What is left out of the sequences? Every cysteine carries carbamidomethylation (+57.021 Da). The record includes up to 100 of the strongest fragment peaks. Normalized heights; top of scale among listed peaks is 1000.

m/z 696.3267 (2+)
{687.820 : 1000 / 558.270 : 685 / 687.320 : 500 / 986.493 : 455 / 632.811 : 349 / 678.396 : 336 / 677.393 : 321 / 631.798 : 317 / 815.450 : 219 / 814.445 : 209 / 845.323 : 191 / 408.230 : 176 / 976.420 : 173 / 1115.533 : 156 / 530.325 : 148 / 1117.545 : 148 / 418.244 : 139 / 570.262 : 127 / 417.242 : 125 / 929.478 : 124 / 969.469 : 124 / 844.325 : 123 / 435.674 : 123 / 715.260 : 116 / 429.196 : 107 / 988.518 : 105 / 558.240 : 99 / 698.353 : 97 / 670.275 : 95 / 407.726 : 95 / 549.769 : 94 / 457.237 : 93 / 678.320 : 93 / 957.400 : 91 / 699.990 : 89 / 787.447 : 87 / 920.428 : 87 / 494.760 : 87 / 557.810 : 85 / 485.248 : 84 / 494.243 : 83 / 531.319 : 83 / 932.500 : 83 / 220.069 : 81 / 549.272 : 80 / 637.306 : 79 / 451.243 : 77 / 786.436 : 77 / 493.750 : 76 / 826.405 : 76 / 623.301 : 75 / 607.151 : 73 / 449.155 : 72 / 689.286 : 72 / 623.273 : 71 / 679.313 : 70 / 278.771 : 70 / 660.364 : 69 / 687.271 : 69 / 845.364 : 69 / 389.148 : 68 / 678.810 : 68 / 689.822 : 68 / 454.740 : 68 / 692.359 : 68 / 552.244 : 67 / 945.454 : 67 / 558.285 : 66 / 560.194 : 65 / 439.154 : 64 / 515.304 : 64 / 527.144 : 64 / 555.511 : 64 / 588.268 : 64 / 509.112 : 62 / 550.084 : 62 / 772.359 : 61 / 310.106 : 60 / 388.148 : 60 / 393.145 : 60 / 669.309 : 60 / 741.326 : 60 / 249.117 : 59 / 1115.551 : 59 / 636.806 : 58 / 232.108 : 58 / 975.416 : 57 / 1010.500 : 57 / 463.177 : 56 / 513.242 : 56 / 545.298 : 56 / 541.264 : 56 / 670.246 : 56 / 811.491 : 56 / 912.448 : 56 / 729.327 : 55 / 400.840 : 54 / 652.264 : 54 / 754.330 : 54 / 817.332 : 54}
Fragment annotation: 687.820 = precursor-NH3++, 558.270 = y9++, 687.320 = precursor-H2O++, 986.493 = y8, 677.393 = y5, 631.798 = y10++, 815.450 = y6 13C, 814.445 = y6, 530.325 = y4, 417.242 = y3, 929.478 = y7, 969.469 = y8-NH3, 844.325 = b7-H2O, 715.260 = b6, 407.726 = y6++, 549.769 = y9-NH3++, 957.400 = b8-H2O, 485.248 = y8-NH3++, 549.272 = y9-H2O++, 493.750 = y8++, 623.301 = y10-NH3++, 660.364 = y5-NH3, 687.271 = a6, 560.194 = b5-H2O, 439.154 = internal-Q[Deamidated]GDH, 388.148 = b3-H2O, 249.117 = a2, 1115.551 = y9, 975.416 = b8, 463.177 = b4, 513.242 = internal-DHFL, 912.448 = y7-NH3
Peptide call: EFQ[Deamidated]GDHFLLER
Assignment confidence: 0.99
Alternative assignments: none close
Precursor mass error: -9.3 ppm
Matched intensity: 49%
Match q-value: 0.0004
Observed mass: 1390.639 Da
Residues the ladder does not order: L9-R11

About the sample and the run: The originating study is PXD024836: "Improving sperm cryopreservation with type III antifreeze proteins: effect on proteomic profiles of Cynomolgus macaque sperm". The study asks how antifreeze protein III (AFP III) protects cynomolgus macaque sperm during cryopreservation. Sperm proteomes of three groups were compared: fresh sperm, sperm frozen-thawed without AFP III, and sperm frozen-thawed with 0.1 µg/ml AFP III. Recorded for this sample: organism: Macaca fascicularis; material: sperm. Enzyme: trypsin. Recorded on timsTOF Pro.